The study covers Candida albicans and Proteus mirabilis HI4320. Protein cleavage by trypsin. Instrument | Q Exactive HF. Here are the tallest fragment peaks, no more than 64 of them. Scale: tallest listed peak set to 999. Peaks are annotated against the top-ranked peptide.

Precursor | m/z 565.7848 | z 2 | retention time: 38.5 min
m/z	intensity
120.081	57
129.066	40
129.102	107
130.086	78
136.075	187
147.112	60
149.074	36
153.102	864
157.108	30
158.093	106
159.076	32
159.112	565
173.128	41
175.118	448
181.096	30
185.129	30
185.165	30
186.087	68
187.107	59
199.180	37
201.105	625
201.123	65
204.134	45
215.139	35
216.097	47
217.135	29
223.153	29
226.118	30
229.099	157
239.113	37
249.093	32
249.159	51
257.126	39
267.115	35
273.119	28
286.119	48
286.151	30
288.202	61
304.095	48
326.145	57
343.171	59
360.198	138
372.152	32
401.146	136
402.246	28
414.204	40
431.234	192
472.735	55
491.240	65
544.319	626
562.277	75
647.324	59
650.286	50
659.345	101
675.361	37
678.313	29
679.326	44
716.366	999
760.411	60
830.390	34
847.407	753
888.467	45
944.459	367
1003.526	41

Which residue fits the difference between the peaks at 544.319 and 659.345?
The difference is 115.026, which corresponds to aspartate (D), residue mass 115.027.

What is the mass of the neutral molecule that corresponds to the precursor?
The neutral mass is 1129.555 Da, from (m/z − 1.00728) × 2.

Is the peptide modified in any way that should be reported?
No modification to report.

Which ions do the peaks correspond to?
y1 = 175.118, y3 = 360.198, y4 = 431.234, y5 = 544.319, y6 = 659.345, y7 = 716.366, y8 = 847.407, y9 = 944.459, y9^2 = 472.735, b2 = 187.107, y1-18 = 157.108, y1-17 = 158.093, y2-17 = 286.151, y3-17 = 343.171, y4-17 = 414.204, a2 = 159.112, int(AG) = 129.066, int(LA) = 185.129, int(GQ) = 186.087, int(PM-28) = 201.105, int(PM) = 229.099, int(AGQ) = 257.126, int(PMG) = 286.119, int(MGD) = 304.095, int(PMGD) = 401.146

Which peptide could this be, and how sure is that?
{"SVPMGDLAGQR": "99%"}

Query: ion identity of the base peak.
The ion at m/z 716.366 is y7, corresponding to the last 7 residues (GDLAGQR), charge 1+.

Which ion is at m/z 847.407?
m/z 847.407 is labelled y8, which refers to the last 8 residues (MGDLAGQR), charge 1+.

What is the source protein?
Hydrogen peroxide-inducible genes activator (LysR-family transcriptional regulator) (oxyR, B4F1H0, Proteus mirabilis), residues 180 to 190.

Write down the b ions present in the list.
b2.